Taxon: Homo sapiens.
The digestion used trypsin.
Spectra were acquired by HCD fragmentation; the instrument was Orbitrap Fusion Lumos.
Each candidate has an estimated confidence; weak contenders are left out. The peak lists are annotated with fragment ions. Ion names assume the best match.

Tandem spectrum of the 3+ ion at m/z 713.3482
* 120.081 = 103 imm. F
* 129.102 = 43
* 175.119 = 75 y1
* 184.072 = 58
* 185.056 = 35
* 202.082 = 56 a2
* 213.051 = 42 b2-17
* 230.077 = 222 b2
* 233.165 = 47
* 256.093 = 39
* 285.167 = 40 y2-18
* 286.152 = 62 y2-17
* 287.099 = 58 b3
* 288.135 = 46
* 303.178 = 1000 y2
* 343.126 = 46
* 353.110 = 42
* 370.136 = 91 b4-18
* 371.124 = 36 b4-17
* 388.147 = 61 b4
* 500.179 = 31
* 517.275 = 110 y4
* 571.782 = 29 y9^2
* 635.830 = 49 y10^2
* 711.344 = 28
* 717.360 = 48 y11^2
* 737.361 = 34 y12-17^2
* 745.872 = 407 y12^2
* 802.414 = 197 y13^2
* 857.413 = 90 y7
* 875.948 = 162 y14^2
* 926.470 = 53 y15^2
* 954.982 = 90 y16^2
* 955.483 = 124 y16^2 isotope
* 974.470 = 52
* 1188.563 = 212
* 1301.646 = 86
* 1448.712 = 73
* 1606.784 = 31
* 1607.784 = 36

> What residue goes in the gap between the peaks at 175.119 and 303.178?
A difference of 128.059 is observed; it matches glutamine (Q), residue mass 128.059.

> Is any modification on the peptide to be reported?
No, nothing to report.

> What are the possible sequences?
NDGTFIGYKERPQDVDQR (confidence 0.99)

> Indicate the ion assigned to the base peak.
m/z 303.178 is labelled y2, which refers to the last 2 residues (QR), charge 1+.

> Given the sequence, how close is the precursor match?
The calculated m/z is 713.3469, so the error is +1.8 ppm.

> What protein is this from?
RAC-alpha serine/threonine-protein kinase (AKT1, P31749), residues 31 to 48.